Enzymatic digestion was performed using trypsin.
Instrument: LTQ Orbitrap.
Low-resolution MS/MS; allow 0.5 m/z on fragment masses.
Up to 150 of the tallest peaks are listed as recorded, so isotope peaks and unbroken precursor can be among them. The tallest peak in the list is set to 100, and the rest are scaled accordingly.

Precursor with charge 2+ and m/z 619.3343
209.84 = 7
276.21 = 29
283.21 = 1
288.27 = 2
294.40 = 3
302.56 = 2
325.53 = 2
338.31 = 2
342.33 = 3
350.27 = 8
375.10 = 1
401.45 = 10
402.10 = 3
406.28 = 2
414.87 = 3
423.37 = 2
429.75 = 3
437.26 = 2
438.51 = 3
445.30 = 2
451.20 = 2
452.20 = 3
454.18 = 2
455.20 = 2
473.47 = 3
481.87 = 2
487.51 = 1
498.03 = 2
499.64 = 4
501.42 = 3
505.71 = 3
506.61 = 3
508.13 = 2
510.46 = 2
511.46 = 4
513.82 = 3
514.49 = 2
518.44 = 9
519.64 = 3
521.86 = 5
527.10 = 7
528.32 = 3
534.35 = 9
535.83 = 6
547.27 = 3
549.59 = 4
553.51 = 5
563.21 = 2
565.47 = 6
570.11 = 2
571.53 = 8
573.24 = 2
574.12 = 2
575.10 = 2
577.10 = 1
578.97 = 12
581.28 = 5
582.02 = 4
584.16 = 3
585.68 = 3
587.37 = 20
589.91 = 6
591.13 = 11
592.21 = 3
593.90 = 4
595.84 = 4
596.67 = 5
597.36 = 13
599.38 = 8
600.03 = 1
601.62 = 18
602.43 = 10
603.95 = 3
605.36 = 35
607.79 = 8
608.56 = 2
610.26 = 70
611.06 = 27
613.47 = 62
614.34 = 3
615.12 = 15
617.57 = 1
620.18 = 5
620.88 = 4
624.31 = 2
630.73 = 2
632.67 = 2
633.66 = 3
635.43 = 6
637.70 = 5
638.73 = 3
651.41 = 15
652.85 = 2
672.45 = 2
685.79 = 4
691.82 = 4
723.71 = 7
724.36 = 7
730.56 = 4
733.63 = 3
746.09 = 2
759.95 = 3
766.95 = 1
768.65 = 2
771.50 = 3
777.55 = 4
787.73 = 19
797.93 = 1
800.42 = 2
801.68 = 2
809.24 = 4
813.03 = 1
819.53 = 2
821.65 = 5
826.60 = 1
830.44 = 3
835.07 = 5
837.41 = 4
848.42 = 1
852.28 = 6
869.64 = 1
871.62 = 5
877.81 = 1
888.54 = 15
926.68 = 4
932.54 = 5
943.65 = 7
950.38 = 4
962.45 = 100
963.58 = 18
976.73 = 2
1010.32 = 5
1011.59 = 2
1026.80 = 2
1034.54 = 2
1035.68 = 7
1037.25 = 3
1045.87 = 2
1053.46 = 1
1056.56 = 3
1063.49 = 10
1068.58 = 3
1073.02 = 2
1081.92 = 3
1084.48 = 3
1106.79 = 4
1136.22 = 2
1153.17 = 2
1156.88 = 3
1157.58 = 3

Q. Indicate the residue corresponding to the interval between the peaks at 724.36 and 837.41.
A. Taking the difference yields 113.05, in agreement with leucine or isoleucine (L/I), residue mass 113.08.

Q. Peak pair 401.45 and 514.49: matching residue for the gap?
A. The peaks are 113.04 apart, matching leucine or isoleucine (L/I) with residue mass 113.08.

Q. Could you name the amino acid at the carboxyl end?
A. Arginine, i.e. R.

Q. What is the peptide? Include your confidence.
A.
1. MAFTGDTLLIR - 99%

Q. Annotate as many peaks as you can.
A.
288.27  y2+
401.45  y3+
514.49  y4+
730.56  y6+
787.73  y7+
888.54  y8+
518.44  y9++
350.27  b3+
451.20  b4+
724.36  b7+
837.41  b8+
1063.49  b10+
597.36  y5-H2O+
605.36  b6-H2O+
932.54  b9-H2O+
610.26  prec-H2O++

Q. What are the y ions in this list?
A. y2, y3, y4, y6, y7, y8 and y9.

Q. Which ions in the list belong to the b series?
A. b3, b4, b7, b8 and b10.

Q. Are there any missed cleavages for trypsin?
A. It has none.